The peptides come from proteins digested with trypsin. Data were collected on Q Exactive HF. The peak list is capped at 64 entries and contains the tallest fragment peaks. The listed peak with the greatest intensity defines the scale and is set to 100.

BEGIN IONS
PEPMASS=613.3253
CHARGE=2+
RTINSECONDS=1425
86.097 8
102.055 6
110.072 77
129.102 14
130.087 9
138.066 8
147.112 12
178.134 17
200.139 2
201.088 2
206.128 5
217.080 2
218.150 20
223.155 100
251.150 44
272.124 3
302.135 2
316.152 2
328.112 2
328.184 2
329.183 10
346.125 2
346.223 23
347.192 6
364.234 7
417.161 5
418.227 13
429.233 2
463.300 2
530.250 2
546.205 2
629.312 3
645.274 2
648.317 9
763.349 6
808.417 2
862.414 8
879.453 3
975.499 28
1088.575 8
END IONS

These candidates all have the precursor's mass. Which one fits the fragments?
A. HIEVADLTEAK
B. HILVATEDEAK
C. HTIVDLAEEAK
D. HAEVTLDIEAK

Option B.

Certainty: 99%
Peak annotations:
m/z 86.097: immonium L/I
m/z 102.055: immonium E
m/z 110.072: immonium H
m/z 129.102: y1-H2O
m/z 130.087: y1-NH3
m/z 147.112: y1
m/z 200.139: y2-H2O
m/z 201.088: internal EA
m/z 218.150: y2
m/z 223.155: a2
m/z 251.150: b2
m/z 302.135: internal ATE
m/z 328.112: internal TED-H2O
m/z 329.183: y3-H2O
m/z 346.125: internal TED
m/z 346.223: b3-H2O
m/z 347.192: y3
m/z 364.234: b3
m/z 417.161: internal ATED
m/z 463.300: b4
m/z 763.349: y7
m/z 862.414: y8
m/z 879.453: b8
m/z 975.499: y9
m/z 1088.575: y10